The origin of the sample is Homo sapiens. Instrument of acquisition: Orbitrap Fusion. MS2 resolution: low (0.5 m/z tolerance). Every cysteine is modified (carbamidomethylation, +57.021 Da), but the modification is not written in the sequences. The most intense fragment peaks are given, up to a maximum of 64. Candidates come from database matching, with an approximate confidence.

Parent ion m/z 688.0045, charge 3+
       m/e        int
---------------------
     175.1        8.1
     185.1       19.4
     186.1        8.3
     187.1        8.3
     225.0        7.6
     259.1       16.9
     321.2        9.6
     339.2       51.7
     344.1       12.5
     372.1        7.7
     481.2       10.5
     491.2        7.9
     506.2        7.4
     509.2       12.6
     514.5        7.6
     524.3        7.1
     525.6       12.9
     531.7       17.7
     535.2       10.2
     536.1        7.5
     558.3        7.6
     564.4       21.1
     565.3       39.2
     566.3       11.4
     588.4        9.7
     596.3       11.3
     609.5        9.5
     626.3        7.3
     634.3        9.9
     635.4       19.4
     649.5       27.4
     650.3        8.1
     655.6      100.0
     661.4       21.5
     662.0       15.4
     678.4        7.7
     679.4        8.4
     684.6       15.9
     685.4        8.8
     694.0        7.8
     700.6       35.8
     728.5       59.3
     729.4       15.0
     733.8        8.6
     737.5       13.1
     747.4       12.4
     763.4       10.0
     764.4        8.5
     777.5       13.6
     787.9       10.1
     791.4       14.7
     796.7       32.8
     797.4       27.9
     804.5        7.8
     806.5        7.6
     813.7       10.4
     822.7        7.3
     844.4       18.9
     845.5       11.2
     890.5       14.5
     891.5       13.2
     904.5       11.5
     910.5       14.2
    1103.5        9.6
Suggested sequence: SGGGLHSVAEGVR(+10)LS(ph)PEPGR(+10) [99%]
PTMs: a heavy SILAC label on R13, phosphorylation on S15 and a heavy SILAC label on R20
Monoisotopic mass: 2060.9908 Da
Mass error: +0.4 ppm
Intensity explained: 58%
Backbone bonds with an ion: 10 of 19
From protein: Box C/D snoRNA protein 1 (ZNHIT6, Q9NWK9)
Residues: 11-30
Precursor neutral mass: 2060.992 Da
Identified fragments: 185.1 y1 | 339.2 y3 | 565.3 y5 | 506.2 y8++ | 684.6 y12++ | 733.8 y13++ | 777.5 y14++ | 564.4 y15+++ | 259.1 b4 | 372.1 b5 | 509.2 b6 | 596.3 b7 | 609.5 b13++ | 225.0 y2-NH3 | 321.2 y3-H2O | 634.3 y6-H3PO4 | 747.4 y7-H3PO4 | 635.4 y12-H3PO4++ | 728.5 y14-H3PO4++ | 796.7 y15-H3PO4++ | 491.2 b6-H2O | 700.6 b15-H3PO4++ | 813.7 b17-H3PO4++ | 890.5 b19-H3PO4++ | 344.1 a5 | 481.2 a6 | 655.6 precursor-H3PO4+++ | 566.3 y5 M+1